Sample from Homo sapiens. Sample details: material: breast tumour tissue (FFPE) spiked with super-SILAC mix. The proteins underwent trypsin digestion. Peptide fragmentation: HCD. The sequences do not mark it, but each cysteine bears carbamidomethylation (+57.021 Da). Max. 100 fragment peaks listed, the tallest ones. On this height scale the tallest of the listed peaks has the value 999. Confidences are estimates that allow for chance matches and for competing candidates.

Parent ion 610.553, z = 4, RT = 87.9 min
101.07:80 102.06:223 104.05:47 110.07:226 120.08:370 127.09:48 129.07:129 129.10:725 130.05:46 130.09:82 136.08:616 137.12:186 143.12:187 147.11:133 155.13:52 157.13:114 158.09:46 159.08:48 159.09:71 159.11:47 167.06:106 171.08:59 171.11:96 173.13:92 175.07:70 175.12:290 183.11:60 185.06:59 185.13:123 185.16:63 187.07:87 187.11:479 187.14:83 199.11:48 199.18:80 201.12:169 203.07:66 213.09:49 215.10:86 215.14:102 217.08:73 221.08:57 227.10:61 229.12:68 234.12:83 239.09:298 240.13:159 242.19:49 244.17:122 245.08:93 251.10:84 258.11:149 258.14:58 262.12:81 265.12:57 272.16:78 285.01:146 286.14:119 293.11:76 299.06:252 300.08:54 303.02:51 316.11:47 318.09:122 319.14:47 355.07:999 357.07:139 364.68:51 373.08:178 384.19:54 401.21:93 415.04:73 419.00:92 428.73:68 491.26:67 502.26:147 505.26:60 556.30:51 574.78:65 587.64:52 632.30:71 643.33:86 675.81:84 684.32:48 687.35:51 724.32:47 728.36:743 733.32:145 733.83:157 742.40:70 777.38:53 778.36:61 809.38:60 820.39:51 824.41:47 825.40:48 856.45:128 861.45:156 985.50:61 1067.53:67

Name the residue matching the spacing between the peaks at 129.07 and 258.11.
Peak-to-peak difference 129.04; matches glutamate (E), residue mass 129.04.

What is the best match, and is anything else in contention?
AGEIKGFTGIDSDYEKPETPER - 0.99

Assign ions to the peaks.
a(2) 101.07, imm. E 102.06, imm. F 120.08, b(2) 129.07, imm. Y 136.08, y(1)-NH3 158.09, y(1) 175.12, b(3) 258.11, int(GID) 286.14, int(DSD-H2O) 300.08, int(DSD) 318.09, y(6)++ 364.68, y(3)-NH3 384.19, y(3) 401.21, y(7)++ 428.73, y(4) 502.26, b(6) 556.30, y(9)++ 574.78, y(10)++ 632.30, y(11)++ 675.81, y(12)-H2O++ 724.32, y(6) 728.36, y(12)++ 733.32, y(12)++ isotope 733.83, y(14)-H2O++ 809.38, y(7) 856.45, b(9) 861.45, y(8) 985.50

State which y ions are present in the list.
y1, y3, y4, y6, y7, y8, y9, y10, y11 and y12.

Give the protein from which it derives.
Bifunctional 3'-phosphoadenosine 5'-phosphosulfate synthase 2 (PAPSS2, O95340), residues 169 to 190.

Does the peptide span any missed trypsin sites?
The number of missed sites is 1: after K5.